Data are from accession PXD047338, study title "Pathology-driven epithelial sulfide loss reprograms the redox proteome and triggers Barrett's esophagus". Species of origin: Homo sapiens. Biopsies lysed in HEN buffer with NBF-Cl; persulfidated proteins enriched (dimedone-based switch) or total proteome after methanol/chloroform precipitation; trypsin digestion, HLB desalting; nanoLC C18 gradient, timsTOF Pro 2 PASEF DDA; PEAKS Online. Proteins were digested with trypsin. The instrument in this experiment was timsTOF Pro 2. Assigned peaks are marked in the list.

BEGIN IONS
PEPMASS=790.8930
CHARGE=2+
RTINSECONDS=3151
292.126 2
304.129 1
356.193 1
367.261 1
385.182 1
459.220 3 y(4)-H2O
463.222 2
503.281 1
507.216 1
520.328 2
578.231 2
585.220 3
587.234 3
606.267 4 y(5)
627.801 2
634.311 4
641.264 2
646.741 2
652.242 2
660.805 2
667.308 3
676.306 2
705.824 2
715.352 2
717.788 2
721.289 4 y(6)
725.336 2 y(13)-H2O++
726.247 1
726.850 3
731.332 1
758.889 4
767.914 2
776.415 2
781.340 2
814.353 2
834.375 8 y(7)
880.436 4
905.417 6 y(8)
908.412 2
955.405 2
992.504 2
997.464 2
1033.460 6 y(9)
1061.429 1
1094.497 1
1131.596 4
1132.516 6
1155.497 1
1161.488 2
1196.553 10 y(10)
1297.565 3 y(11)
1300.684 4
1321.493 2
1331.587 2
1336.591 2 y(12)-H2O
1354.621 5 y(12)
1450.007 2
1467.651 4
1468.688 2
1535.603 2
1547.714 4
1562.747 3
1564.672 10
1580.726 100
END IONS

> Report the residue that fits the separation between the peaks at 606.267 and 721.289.
The observed gap, 115.022, agrees with the residue mass of aspartate (D), 115.027.

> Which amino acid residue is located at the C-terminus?
Lysine, symbol K.

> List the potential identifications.
* ILGTYQAIDEDTNK 0.99

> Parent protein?
Desmoglein-3 (DSG3, P32926), residues 405 to 418.